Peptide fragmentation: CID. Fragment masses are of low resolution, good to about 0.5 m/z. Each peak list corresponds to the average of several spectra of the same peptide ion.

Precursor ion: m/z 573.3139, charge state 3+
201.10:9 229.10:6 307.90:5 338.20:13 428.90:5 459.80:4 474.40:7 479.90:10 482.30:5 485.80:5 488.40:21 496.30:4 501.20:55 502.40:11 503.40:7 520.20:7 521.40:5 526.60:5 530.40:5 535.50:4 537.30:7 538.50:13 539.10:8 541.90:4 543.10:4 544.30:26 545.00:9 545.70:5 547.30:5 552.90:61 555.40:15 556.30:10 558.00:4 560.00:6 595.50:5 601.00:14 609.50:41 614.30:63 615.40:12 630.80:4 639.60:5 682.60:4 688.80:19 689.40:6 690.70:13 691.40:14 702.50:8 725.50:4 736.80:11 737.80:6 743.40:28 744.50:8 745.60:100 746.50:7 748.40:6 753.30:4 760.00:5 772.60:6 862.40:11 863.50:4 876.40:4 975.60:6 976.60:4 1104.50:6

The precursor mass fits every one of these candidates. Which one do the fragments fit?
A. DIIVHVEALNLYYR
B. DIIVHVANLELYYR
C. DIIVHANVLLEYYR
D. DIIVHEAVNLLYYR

Answer: B (DIIVHVANLELYYR).

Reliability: confident
Annotated peaks:
| m/z | ion |
|---|---|
| 201.10 | a(2) |
| 229.10 | b(2) |
| 338.20 | y(2) |
| 485.80 | y(7)++ |
| 488.40 | b(9)++ |
| 501.20 | y(3) |
| 502.40 | y(3) isotope |
| 544.30 | b(10)-NH3++ or b(10)-H2O++ |
| 552.90 | b(10)++ |
| 609.50 | b(11)++ |
| 614.30 | y(4) |
| 615.40 | y(4) isotope |
| 688.80 | y(11)++ |
| 690.70 | b(12)++ |
| 743.40 | y(5) |
| 744.50 | y(5) isotope |
| 745.60 | y(12)++ |
| 748.40 | b(7) |
| 772.60 | b(13)++ |
| 862.40 | b(8) |
| 863.50 | b(8) isotope |
| 975.60 | b(9) |
| 976.60 | b(9) isotope |
| 1104.50 | b(10) |